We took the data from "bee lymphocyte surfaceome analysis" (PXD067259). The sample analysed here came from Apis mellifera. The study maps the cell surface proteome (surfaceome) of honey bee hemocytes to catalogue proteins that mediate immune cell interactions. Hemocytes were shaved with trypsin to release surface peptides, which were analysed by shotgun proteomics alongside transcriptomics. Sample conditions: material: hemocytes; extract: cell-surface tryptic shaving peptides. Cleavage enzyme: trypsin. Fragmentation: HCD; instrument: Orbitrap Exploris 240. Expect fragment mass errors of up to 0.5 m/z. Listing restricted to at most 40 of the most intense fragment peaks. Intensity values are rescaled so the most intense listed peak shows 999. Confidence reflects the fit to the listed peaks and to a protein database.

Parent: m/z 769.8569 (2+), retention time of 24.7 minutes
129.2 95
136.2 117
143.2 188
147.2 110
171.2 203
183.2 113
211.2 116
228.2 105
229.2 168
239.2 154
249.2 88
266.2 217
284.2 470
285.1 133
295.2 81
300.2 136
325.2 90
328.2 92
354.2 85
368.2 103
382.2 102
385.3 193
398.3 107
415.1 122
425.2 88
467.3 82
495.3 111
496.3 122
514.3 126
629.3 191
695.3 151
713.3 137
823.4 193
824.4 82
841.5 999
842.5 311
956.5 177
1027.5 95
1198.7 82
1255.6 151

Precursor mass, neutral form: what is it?
1537.699 Da, which is the difference m/z − 1.00728 multiplied by 2.

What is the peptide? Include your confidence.
LGIGGNADPDDETHK
Conf.: confident, 99%

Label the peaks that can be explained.
y1-H2O (129.2) | a2 (143.2) | y1 (147.2) | b2 (171.2) | b3-H2O or y2-H2O (266.2) | y2 or b3 (284.2) | y3-NH3 (368.2) | y3 (385.3) | b5 (398.3) | b6-NH3 (495.3) | y4-H2O (496.3) | y4 (514.3) | y5 (629.3) | y14++ (713.3) | y7-H2O (823.4) | y7 (841.5) | y7 iso1 (842.5) | y8 (956.5) | y9 (1027.5) | y11 (1198.7) | y12 or b13 (1255.6)